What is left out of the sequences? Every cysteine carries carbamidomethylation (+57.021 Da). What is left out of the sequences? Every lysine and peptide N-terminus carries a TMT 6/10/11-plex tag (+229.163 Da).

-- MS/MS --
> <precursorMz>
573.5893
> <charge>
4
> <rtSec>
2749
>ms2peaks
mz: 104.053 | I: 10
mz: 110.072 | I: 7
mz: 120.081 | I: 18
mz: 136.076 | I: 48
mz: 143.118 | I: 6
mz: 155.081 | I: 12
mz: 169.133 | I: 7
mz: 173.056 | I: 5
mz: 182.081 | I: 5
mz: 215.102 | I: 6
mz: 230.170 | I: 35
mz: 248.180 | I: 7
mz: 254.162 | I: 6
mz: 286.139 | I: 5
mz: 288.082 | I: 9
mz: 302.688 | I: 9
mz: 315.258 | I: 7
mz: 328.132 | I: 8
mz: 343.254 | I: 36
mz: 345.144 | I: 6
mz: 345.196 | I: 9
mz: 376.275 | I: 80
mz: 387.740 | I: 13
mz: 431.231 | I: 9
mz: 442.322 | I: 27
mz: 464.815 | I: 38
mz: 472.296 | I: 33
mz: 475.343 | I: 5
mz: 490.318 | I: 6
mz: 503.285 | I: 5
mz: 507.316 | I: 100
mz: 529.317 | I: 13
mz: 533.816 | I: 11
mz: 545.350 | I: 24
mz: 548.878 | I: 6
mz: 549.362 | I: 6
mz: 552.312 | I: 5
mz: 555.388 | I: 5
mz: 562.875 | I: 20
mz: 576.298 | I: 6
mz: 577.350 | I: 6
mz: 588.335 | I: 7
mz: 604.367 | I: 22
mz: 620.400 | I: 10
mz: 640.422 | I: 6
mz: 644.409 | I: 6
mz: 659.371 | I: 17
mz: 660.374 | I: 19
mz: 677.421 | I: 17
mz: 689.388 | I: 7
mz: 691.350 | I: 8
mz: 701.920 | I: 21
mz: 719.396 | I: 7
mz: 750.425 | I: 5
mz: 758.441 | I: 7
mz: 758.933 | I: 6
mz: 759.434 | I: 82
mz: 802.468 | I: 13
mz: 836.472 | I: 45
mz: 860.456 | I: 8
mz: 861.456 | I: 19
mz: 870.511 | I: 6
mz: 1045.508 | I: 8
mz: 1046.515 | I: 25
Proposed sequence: DLLKPVYDDPGIMK - 99%
Mods: only the fixed ones; Precursor mass error: +2.9 ppm; Explained intensity: 53%; Cleavages seen: 10 of 13; Protein match: (Fe-S)-binding protein (DQK91_09065, A0A6P1ZGE9); Location: 14-27; Species: Oceanidesulfovibrio marinus; Observed mass: 2290.328 Da; Order not fixed by the main ion series: L2-K4, P5-V6
Explained peaks: {"y1": 376.275, "y2": 507.316, "y2++": 254.162, "y3": 620.400, "y4": 677.421, "y5++": 387.740, "b1": 345.196, "b4++": 464.815, "b6++": 562.875, "b7++": 644.409, "b8++": 701.920, "b9++": 759.434, "b11++": 836.472, "b9-H2O++": 750.425, "int(PG)": 155.081, "immonium M": 104.053, "immonium Y": 136.076, "intact tag": 230.170}

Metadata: The sample derives from Oceanidesulfovibrio marinus. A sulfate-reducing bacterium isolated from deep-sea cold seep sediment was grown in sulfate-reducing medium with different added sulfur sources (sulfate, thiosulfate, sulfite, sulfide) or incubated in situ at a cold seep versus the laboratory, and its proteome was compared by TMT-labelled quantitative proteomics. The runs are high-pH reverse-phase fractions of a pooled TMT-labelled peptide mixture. The sample: run type: fraction series; strain: CS1; material: cells. Peptides were generated by digestion with trypsin. How were the spectra acquired? On Q Exactive Plus, using HCD.